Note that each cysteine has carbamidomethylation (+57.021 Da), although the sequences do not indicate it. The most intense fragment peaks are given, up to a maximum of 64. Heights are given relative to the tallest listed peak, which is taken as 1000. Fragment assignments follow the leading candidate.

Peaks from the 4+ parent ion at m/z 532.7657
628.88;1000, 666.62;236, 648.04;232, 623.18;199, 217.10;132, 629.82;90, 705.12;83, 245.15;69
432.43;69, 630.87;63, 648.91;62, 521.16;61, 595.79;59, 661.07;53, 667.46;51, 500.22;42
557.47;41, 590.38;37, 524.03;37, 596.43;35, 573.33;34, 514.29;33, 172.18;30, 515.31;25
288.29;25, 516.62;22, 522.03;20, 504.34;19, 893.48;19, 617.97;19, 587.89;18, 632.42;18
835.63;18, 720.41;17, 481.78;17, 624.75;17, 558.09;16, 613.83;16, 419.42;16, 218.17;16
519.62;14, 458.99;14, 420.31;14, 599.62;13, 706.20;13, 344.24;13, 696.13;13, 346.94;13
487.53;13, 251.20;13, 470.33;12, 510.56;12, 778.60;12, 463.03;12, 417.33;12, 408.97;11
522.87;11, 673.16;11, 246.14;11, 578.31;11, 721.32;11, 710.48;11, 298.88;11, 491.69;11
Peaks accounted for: 648.04 is y11^2, 432.43 is y11^3, 705.12 is y12^2, 557.47 is y14^3, 595.79 is y15^3, 628.88 is y16^3, 666.62 is y17^3, 245.15 is b2, 573.33 is b5, 217.10 is a2
What it could be:
1) MIVDNFNPQHVHYIAAMK, very high, 99%
Molecular formula: C96H146N26O25S2 | Calculated monoisotopic mass: 2127.0394 Da | Mass error: -2.7 ppm | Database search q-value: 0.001 | Neutral mass: 2127.034 Da

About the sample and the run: Sample from Trypanosoma brucei brucei TREU927. Recorded for this sample: strain: TREU927; material: affinity-purified mitoribosomal small subunit assembly intermediate. Protein cleavage by trypsin. Instrument | LTQ Orbitrap Elite. Fragment tolerance: 0.5 m/z.